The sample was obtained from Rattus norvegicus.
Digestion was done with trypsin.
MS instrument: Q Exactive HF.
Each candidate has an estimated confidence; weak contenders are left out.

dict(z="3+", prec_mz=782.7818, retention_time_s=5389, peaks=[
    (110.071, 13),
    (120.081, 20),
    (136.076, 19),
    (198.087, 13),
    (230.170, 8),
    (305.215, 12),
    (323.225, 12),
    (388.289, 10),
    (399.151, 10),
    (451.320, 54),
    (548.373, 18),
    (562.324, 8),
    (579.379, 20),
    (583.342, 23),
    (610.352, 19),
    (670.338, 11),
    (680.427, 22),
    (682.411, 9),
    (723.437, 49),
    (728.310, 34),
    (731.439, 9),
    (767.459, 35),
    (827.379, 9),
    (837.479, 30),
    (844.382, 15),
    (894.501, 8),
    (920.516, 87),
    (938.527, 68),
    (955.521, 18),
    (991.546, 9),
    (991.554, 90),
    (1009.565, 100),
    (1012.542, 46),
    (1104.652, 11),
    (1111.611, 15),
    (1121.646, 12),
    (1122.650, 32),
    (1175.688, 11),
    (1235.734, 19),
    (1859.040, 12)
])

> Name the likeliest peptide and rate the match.
(+304.21)-FTGINTAILVGGMSTQK(+304.21) - high, 99%

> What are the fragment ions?
F immonium at 120.081, whole tag at 305.215, y1 at 451.320, y2 at 579.379, b3 at 610.352, y3 at 680.427, b4 at 723.437, y4 at 767.459, b5 at 837.479, b6-H2O at 920.516, b6 at 938.527, y6 at 955.521, b7-H2O at 991.554, b7 at 1009.565, y7 at 1012.542, y8 at 1111.611, b8 at 1122.650, b9 at 1235.734

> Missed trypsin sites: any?
The peptide contains none.

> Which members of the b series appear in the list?
b3, b4, b5, b6, b7, b8 and b9.

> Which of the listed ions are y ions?
y1, y2, y3, y4, y6, y7 and y8.